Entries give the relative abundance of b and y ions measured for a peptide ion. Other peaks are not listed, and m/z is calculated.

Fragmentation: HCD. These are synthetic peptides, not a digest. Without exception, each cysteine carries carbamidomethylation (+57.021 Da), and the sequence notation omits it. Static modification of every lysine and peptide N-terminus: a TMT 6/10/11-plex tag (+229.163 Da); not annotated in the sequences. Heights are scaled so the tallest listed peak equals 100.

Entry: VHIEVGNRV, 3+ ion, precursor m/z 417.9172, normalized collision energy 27
786.447:5 y7
708.424:5 b4
673.363:49 y6
579.382:5 b3
544.320:51 y5
466.298:100 b2
462.257:1 y8^2+
445.252:37 y4
432.761:1 b6^2+
404.250:5 b5^2+
393.727:3 y7^2+
388.230:2 y3
354.716:45 b4^2+
329.239:14 b1
290.194:13 b3^2+
272.664:2 y5^2+
233.652:22 b2^2+

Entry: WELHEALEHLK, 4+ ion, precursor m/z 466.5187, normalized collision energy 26
1237.641:5 b8
939.582:2 y6
924.478:1 b5
795.435:3 b4
755.461:3 y4
724.409:2 y10^2+
687.854:36 b9^2+
659.888:2 y9^2+
658.376:54 b3
626.419:9 y3
619.324:91 b8^2+
603.346:27 y8^2+
554.803:25 b7^2+
545.292:64 b2
534.816:78 y7^2+
498.261:34 b6^2+
496.600:10 b10^3+
489.360:87 y2
470.295:36 y6^2+
462.742:33 b5^2+
458.905:68 b9^3+
440.261:52 y9^3+
434.776:7 y5^2+
416.250:3 b1
402.566:44 y8^3+
398.221:38 b4^2+
378.234:5 y4^2+
376.276:100 y1
313.713:30 y3^2+
245.184:8 y2^2+

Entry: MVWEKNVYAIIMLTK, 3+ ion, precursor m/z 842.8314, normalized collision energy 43
1246.702:4 b6
1181.717:7 y8
1132.659:3 b5
1018.653:7 y7
947.616:10 y6
903.523:5 b11^2+
876.547:4 y11^2+
846.981:26 b10^2+
834.532:32 y5
790.439:100 b9^2+
775.401:25 b4
754.920:93 b8^2+
721.448:46 y4
673.389:66 b7^2+
646.358:18 b3
623.855:93 b6^2+
590.407:41 y3
566.833:20 b5^2+
477.323:62 y2
460.279:50 b2
376.276:88 y1
361.211:71 b1

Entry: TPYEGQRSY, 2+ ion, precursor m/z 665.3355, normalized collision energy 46
999.453:38 y8
905.457:7 b6
902.400:16 y7
777.398:14 b5
739.337:22 y6
720.377:29 b4
610.294:60 y5
591.334:48 b3
553.273:5 y4
531.282:3 b7^2+
428.271:3 b2
425.214:14 y3
331.218:100 b1
269.113:16 y2
182.081:24 y1

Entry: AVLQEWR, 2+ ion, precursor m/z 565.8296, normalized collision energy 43
830.452:6 y6
770.461:18 b5
731.383:8 y5
641.418:46 b4
618.299:6 y4
513.360:68 b3
490.241:6 y3
400.276:100 b2
361.198:92 y2
301.207:77 b1
175.119:88 y1

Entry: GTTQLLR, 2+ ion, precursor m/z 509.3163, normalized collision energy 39
843.514:17 b6
731.441:23 y6
730.430:58 b5
630.393:7 y5
617.346:100 b4
489.287:22 b3
401.287:4 y3
388.239:8 b2
288.203:9 y2
287.192:6 b1
175.119:92 y1

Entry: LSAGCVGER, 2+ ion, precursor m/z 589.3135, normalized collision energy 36
1003.508:36 b8
874.465:26 b7
835.373:68 y8
817.444:21 b6
748.341:18 y7
718.376:65 b5
677.304:13 y6
620.282:3 y5
558.345:26 b4
501.323:16 b3
460.251:8 y4
430.286:18 b2
361.183:6 y3
343.254:38 b1
304.162:3 y2
175.119:100 y1

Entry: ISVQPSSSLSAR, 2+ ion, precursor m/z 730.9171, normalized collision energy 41
1215.678:1 b10
1118.580:47 y11
1031.548:15 y10
1015.562:9 b8
932.480:19 y9
928.530:6 b7
841.498:6 b6
804.421:59 y8
754.466:1 b5
707.368:7 y7
657.413:100 b4
620.336:9 y6
533.304:9 y5
529.355:56 b3
516.278:2 y10^2+
446.272:9 y4
430.286:86 b2
343.254:60 b1
333.188:11 y3
246.156:12 y2
175.119:69 y1

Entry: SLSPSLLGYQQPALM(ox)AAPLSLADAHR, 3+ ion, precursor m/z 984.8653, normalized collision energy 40
1549.816:4 y15
1403.773:12 b11
1389.739:6 b25^2+
1318.697:10 y25^2+
1275.715:19 b10
1268.642:5 y12
1147.656:28 b9
1121.606:36 y11
1050.569:28 y10
984.593:86 b8
979.532:94 y9
927.571:58 b7
882.479:6 y8
814.487:100 b6
769.395:15 y7
701.403:68 b5
682.363:7 y6
569.279:8 y5
517.318:76 b3
498.242:6 y4
430.286:35 b2
383.215:88 y3
317.202:25 b1
312.178:12 y2
175.119:43 y1

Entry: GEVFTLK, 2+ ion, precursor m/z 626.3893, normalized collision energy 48
876.503:2 b6
836.544:2 y5
763.419:11 b5
737.476:7 y4
662.371:22 b4
590.407:11 y3
515.303:39 b3
489.360:17 y2
416.234:100 b2
376.276:39 y1
287.192:25 b1

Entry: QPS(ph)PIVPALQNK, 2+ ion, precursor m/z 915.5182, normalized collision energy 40
1208.756:7 y9
998.620:9 y7
899.551:60 y6
802.498:4 y5
731.461:12 y4
618.377:21 y3
490.319:19 y2
455.282:4 b2
450.279:4 y6^2+
376.276:36 y1
358.229:100 b1

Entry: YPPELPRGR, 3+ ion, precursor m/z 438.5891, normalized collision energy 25
921.526:2 y8
829.466:4 b5
824.474:3 y7
716.382:57 b4
598.378:2 y5
570.324:2 b8^2+
541.813:2 b7^2+
490.286:4 b2
485.294:7 y4
461.267:44 y8^2+
412.741:5 y7^2+
393.234:24 b1
299.693:100 y5^2+
243.151:6 y4^2+
232.140:2 y2
175.119:3 y1